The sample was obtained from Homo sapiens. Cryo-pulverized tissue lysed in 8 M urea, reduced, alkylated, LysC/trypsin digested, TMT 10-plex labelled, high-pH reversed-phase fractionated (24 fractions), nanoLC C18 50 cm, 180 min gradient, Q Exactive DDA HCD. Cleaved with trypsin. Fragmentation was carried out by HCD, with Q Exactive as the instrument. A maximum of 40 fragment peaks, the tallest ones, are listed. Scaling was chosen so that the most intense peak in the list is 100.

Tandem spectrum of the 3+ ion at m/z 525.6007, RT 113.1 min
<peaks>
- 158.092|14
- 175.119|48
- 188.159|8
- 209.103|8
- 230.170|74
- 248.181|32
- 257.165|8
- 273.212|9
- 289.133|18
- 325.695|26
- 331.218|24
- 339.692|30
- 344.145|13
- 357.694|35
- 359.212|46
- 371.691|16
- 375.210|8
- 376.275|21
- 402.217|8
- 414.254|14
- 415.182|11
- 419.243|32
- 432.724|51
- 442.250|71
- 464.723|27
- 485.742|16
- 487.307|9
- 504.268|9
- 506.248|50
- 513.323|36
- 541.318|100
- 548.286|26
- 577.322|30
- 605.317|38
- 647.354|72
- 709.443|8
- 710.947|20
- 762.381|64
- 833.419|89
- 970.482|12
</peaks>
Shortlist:
1) (+229.16)-EM(+15.99)VHADVELMR, 99%
PTMs: a TMT 6/10/11-plex tag on the N-terminus and oxidation on M2 | Calculated mass: 1573.7795 Da | Matched intensity: 74% | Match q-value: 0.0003 | Taxon: Homo sapiens
Fragment annotation:
<peaks>
- 158.092|14 [y1-NH3]
- 175.119|48 [y1]
- 188.159|8 [unassigned]
- 209.103|8 [internal HA]
- 230.170|74 [cleaved tag]
- 248.181|32 [unassigned]
- 257.165|8 [unassigned]
- 273.212|9 [unassigned]
- 289.133|18 [y2-NH3]
- 325.695|26 [unassigned]
- 331.218|24 [a1]
- 339.692|30 [unassigned]
- 344.145|13 [internal DVE]
- 357.694|35 [unassigned]
- 359.212|46 [b1]
- 371.691|16 [b4++]
- 375.210|8 [unassigned]
- 376.275|21 [unassigned]
- 402.217|8 [y3-NH3]
- 414.254|14 [unassigned]
- 415.182|11 [internal ADVE]
- 419.243|32 [y3]
- 432.724|51 [unassigned]
- 442.250|71 [b2-CH4SO]
- 464.723|27 [b6++]
- 485.742|16 [y8++]
- 487.307|9 [unassigned]
- 504.268|9 [precursor-CH4SO+++]
- 506.248|50 [b2]
- 513.323|36 [unassigned]
- 541.318|100 [b3-CH4SO]
- 548.286|26 [y4]
- 577.322|30 [a3]
- 605.317|38 [b3]
- 647.354|72 [y5]
- 709.443|8 [unassigned]
- 710.947|20 [unassigned]
- 762.381|64 [y6]
- 833.419|89 [y7]
- 970.482|12 [y8]
</peaks>